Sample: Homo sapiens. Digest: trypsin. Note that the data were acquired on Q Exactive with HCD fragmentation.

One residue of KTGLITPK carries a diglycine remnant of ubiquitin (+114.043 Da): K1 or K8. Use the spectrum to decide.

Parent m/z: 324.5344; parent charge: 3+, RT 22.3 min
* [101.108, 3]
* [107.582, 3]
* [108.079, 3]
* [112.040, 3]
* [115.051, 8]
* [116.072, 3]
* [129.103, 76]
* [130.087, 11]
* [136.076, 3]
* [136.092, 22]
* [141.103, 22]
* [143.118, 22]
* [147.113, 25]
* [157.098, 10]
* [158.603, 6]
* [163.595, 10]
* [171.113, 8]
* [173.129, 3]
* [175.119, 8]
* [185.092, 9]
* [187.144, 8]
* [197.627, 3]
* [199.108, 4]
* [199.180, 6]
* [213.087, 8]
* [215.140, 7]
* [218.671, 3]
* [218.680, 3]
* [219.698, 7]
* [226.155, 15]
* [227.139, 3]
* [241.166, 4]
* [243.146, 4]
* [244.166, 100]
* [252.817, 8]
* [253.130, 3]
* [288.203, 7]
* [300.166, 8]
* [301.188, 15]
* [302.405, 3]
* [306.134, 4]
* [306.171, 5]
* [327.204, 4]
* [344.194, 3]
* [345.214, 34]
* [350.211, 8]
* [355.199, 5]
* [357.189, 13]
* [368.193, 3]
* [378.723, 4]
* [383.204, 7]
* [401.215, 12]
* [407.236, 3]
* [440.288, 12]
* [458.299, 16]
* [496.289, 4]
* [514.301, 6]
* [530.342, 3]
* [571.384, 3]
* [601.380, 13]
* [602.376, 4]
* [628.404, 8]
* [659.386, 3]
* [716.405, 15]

A fit to y1 at 147.113, y2 at 244.166 and y3 at 345.214 is obtained with K1 and not with K8. K[GG]TGLITPK, with K1 as the site.

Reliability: near certain
Labelled peaks: y1 (147.11), y2 (244.17), y3 (345.21), y4 (458.30), y5 (571.38), y6 (628.40), b2 (344.19), b3 (401.22), b4 (514.30), y1-H2O (129.10), y1-NH3 (130.09), y2-H2O (226.16), y2-NH3 (227.14), y3-H2O (327.20), y4-H2O (440.29), b2-H2O++ (163.60), b3-H2O (383.20), b4-H2O (496.29), immonium K (101.11)